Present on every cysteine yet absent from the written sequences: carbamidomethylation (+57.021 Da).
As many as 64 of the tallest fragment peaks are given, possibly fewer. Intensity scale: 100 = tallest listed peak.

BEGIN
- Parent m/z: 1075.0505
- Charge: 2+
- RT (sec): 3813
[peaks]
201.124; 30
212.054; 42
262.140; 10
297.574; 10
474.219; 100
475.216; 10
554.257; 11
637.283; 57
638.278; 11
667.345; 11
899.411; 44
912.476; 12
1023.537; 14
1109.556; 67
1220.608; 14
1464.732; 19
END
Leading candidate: DLQTGGINIQPIYVYPDDK
Confidence in the match: 0.90
Modifications: none
Mass error: +5.8 ppm
Cleavages seen: 7 of 18
Taxon: Brucella abortus
Observed mass: 2148.086 Da
Peak labels: 474.22 y4, 1109.56 y9, 637.28 y5, 899.41 y7, 201.12 a2, 1464.73 y12, 912.48 b9, 667.35 b7-H2O, 554.26 b6-H2O, 475.22 int. VYPD, 262.14 y2

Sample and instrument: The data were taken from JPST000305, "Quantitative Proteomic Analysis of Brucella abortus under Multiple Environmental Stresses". The specimen is from Brucella abortus. Sample details: strain: 104-M; material: cells. Digested with trypsin. MS used: Q Exactive.